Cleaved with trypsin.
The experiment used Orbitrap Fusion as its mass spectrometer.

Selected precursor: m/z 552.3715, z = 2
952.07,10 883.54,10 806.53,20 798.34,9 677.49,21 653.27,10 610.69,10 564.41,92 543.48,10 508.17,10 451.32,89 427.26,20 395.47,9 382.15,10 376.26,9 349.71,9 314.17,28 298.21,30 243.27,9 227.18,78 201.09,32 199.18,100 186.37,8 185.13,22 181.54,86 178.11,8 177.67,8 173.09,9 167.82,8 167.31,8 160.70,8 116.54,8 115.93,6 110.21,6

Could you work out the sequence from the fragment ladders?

Given a precursor m/z of 552.3715 and a charge of 2+, the neutral mass equals 1102.728 Da.

In the y series, reading runs from the C-terminus and begins at water plus a proton (19.018):
y1 451.32: +432.30 = K(+304.21)
y2 564.41: +113.09 = L/I
y3 677.49: +113.08 = L/I
y4 806.53: +129.04 = E
MH+ - last y ion: 297.21 = an unread stretch

Stepping through the b ions from the N-terminus, beginning from a proton (1.007):
b2 227.18: +226.17 = possibly L/I + L/I
b3 298.21: +71.03 = A
b4 427.26: +129.05 = E
From the last b ion up to MH+ less water: 658.47 = an unread stretch

Together the steps give [226.17 Da]AELLK(+304.21), with each open stretch written as its mass. Any L could be I.

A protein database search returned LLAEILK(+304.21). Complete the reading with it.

226.17 Da is LL, whose residues add up to 226.168.
Whole peptide: calculated 1102.729 Da, measured 1102.728.

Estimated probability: 95%
Annotation:
451.32	y1+ +K(+304.21)
564.41	y2+ +L
677.49	y3+ +I
806.53	y4+ +E
227.18	b2+ +LL
298.21	b3+ +A
427.26	b4+ +E
199.18	a2+
173.09	int. AE-CO
185.13	int. LA
201.09	int. AE
314.17	int. LAE